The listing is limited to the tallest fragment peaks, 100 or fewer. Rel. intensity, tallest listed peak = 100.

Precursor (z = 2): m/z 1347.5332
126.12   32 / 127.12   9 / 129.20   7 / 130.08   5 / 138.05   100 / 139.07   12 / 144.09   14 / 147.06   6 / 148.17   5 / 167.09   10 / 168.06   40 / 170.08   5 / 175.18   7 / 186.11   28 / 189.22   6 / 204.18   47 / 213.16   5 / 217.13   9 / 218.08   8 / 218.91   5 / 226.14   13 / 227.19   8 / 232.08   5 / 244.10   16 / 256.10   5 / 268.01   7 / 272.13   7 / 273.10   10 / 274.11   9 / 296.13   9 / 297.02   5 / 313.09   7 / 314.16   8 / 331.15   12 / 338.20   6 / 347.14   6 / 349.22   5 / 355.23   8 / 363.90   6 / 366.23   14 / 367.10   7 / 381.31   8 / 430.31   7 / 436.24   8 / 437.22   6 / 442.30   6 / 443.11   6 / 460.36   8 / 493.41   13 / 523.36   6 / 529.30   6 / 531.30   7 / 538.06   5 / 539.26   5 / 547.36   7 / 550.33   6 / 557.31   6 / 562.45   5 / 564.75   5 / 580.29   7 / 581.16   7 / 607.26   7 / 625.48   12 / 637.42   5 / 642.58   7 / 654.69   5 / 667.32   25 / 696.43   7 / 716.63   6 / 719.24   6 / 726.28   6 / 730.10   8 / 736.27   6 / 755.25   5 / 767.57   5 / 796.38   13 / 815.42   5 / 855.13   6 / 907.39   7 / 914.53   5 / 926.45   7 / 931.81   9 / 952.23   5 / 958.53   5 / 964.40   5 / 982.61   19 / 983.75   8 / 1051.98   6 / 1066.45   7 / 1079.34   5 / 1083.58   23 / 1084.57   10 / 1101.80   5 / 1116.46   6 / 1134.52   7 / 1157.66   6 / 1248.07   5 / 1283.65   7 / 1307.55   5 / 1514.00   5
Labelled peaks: 129.20 (y1-H2O) | 147.06 (y1) | 189.22 (a2) | 217.13 (b2) | 313.09 (b3-H2O) | 314.16 (b3-NH3) | 331.15 (b3) | 349.22 (y3) | 436.24 (y4) | 442.30 (b4-H2O) | 443.11 (b4-NH3) | 460.36 (b4) | 493.41 (y5) | 529.30 (b5-H2O) | 547.36 (b5) | 580.29 (y6) | 667.32 (y7) | 796.38 (y8) | 964.40 (y10-H2O) | 982.61 (y10) | 983.75 (y10 M+1) | 1066.45 (y11-NH3) | 1083.58 (y11)
Candidate sequences: {"SENESLS[Phospho]PEESENVTGEESSGSMAK": "low", "SENESLSPEES[Phospho]ENVTGEESSGSMAK": "very low"}
Protein's organism: Mus musculus
Precursor neutral mass: 2693.052 Da

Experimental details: Taxon: Mus musculus. Instrument = Orbitrap Fusion Lumos. Fragment m/z values are accurate only to about 0.5.